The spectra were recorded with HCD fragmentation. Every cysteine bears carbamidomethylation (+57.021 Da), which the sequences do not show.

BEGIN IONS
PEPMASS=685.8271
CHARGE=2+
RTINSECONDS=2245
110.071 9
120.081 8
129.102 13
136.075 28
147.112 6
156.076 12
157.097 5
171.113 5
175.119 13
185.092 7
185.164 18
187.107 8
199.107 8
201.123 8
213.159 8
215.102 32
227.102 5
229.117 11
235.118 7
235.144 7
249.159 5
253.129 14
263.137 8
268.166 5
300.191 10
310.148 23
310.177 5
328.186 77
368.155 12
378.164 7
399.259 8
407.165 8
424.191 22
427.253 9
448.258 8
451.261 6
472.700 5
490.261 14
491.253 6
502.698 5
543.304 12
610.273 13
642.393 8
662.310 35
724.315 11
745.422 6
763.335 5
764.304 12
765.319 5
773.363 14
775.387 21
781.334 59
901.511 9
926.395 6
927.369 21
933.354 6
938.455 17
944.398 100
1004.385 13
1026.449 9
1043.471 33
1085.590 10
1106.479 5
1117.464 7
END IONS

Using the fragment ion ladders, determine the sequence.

With a charge of 2+, the precursor at m/z 685.8271 amounts to 1369.640 Da as a neutral molecule.

The y-ion series, read from the C-terminus, with a start of 19.018 (water plus a proton):
y1 156.076: +137.058 = H
y2 253.129: +97.053 = P
y3 310.148: +57.019 = G
y4 424.191: +114.043 = N
y5 610.273: +186.082 = W
y6 724.315: +114.042 = N
y7 781.334: +57.019 = G
y8 944.398: +163.064 = Y
y9 1043.471: +99.073 = V
From the final y ion to the full peptide (MH+): 327.18 = a gap of unknown composition

b ladder (N-terminus first), start = proton (1.007):
b2 215.102: +214.095 = perhaps D + V (order unknown)
b3 328.186: +113.084 = L/I
b4 427.253: +99.067 = V

These steps get as far as [gap 214.095]LVYGNWNGPH, leaving the gaps open. L = Leu or Ile.

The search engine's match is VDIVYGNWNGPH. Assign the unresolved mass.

214.095 Da is VD, whose residues add up to 214.095.
The peptide's calculated mass is 1369.641 Da.

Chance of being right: 0.99
Annotation: 156.076 -> y1+ | 253.129 -> y2+ | 310.148 -> y3+ | 424.191 -> y4+ | 610.273 -> y5+ | 724.315 -> y6+ | 781.334 -> y7+ | 944.398 -> y8+ | 472.700 -> y8++ | 1043.471 -> y9+ | 215.102 -> b2+ | 328.186 -> b3+ | 427.253 -> b4+ | 235.118 -> y2-H2O+ | 407.165 -> y4-NH3+ | 764.304 -> y7-NH3+ | 927.369 -> y8-NH3+ | 1026.449 -> y9-NH3+ | 310.177 -> b3-H2O+ | 187.107 -> a2+ | 300.191 -> a3+ | 399.259 -> a4+ | 185.164 -> int IV-CO | 201.123 -> int DI-CO | 213.159 -> int IV | 229.117 -> int DI | 235.144 -> int VY-CO | 263.137 -> int VY | 110.071 -> immonium H | 136.075 -> immonium Y